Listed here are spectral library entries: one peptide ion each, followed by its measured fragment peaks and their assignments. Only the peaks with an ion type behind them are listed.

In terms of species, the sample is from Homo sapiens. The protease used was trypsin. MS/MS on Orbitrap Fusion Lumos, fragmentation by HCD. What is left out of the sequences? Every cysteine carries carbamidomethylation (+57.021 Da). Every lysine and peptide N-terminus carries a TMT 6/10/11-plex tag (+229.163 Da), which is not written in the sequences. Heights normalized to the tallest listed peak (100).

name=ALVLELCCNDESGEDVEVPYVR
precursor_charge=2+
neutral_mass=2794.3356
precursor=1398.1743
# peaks
158.092:3 [y1-17], 175.118:24 [y1], 230.170:38 [intact tag], 233.128:7 [PY-28 internal], 257.162:4 [y2-17], 261.123:6 [PY internal], 273.213:18 [a1], 274.188:6 [y2], 301.207:58 [b1], 344.146:3 [EDV internal],
360.191:5 [VPY internal], 386.298:19 [a2], 414.292:93 [b2], 420.220:3 [y3-17], 437.251:4 [y3], 485.366:18 [a3], 513.360:100 [b3], 517.277:21 [y4-17], 534.304:69 [y4], 598.452:3 [a4],
616.344:3 [y5-17], 626.445:52 [b4], 633.372:32 [y5], 727.491:10 [a5], 755.487:81 [b5], 762.415:12 [y6], 861.484:54 [y7], 868.569:28 [b6], 976.510:10 [y8], 1000.607:5 [a7],
1028.601:12 [b7], 1162.585:8 [y10], 1249.610:8 [y11], 1378.651:16 [y12], 1389.673:14 [p-17(2+)], 1417.710:9 [b10]
How sure: 0.99

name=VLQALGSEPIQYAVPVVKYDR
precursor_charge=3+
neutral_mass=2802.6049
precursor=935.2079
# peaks
136.074:7 [imm Y], 175.117:19 [y1], 183.148:20 [PI-28 internal], 211.142:8 [PI internal], 230.169:22 [intact tag], 301.242:10 [a1], 329.237:17 [b1], 339.202:32 [PIQ internal], 363.166:8 [QYA internal], 442.322:15 [b2],
553.331:29 [y7(2+)], 570.380:26 [b3], 573.306:5 [PIQYA internal], 641.418:37 [b4], 719.909:5 [y10(2+)], 754.502:31 [b5], 774.939:5 [y11-18(2+)], 783.946:7 [y11(2+)], 810.463:5 [y4], 811.524:21 [b6],
880.541:10 [b7-18], 889.014:12 [y13(2+)], 898.554:20 [b7], 909.530:5 [y5], 931.543:18 [PVVKYD internal], 999.602:9 [a8], 1008.593:5 [y6], 1027.597:79 [b8], 1088.628:11 [y7-17], 1105.656:100 [y7],
1124.649:5 [b9], 1204.725:20 [y8], 1237.735:13 [b10], 1275.762:22 [y9], 1438.827:13 [y10], 1566.894:7 [y11]
How sure: 0.99

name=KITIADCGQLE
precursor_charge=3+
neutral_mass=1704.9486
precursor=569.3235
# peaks
133.043:4 [imm C(cam)], 148.061:16 [y1], 186.087:2 [GQ internal], 218.059:2 [CG internal], 230.170:3 [intact tag], 261.145:17 [y2], 276.066:2 [DC internal], 294.218:2 [b1(2+)], 346.118:3 [CGQ internal], 350.760:4 [b2(2+)],
392.280:3 [b3-18(2+)], 401.285:20 [b3(2+)], 448.821:2 [b4-18(2+)], 457.827:37 [b4(2+)], 493.345:35 [b5(2+)], 550.859:100 [b6(2+)], 587.429:4 [b1], 630.874:36 [b7(2+)], 650.380:2 [b8-18(2+)], 659.385:42 [b8(2+)],
700.517:2 [b2], 714.409:2 [b9-18(2+)], 723.414:46 [b9(2+)], 801.558:3 [b3], 914.646:4 [b4], 985.681:4 [b5], 1100.706:8 [b6], 1317.753:6 [b8]
How sure: 0.99

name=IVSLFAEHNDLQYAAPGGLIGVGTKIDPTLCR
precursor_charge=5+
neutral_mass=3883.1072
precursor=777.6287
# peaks
120.080:12 [imm F], 136.075:35 [imm Y], 155.080:6 [PG internal], 175.118:7 [y1], 212.102:25 [PGG internal], 230.169:12 [intact tag], 325.186:24 [PGGL internal], 438.271:6 [PGGLI internal], 563.824:5 [b8(2+)], 620.847:12 [b9(2+)],
642.440:6 [b4], 646.333:92 [y5], 661.712:8 [y17(3+)], 678.361:64 [b10(2+)], 695.389:24 [y10(2+)], 734.904:44 [b11(2+)], 773.433:59 [y12(2+)], 789.505:6 [b5], 789.926:6 [b12-18(2+)], 790.427:10 [b12-17(2+)],
798.933:100 [b12(2+)], 829.977:26 [y13(2+)], 860.539:8 [b6], 871.457:5 [b13-18(2+)], 874.449:4 [y7], 880.465:40 [b13(2+)], 886.513:5 [y14(2+)], 907.476:4 [b14-17(2+)], 907.975:7 [b14-17(2+) 13C], 915.026:6 [y15(2+)],
915.523:9 [y15(2+) 13C], 915.987:32 [b14(2+)], 916.484:42 [b14(2+) 13C], 943.532:19 [y16(2+)], 951.501:23 [b15(2+)], 952.002:31 [b15(2+) 13C], 989.584:16 [b7], 992.067:43 [y17(2+)], 1027.577:5 [y18(2+)], 1028.084:10 [y18(2+) 13C],
1126.648:5 [b8]
How sure: 0.99

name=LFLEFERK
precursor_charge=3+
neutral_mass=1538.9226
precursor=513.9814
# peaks
120.081:26 [imm F], 230.170:100 [intact tag], 266.693:7 [y2(2+)], 343.255:15 [b1], 376.276:39 [y1], 404.748:20 [y4(2+)], 490.323:19 [b2], 599.347:12 [y7(2+)], 603.409:15 [b3], 644.391:8 [y3-17],
732.447:28 [b4], 791.460:10 [y4-17], 879.515:6 [b5]
How sure: 0.99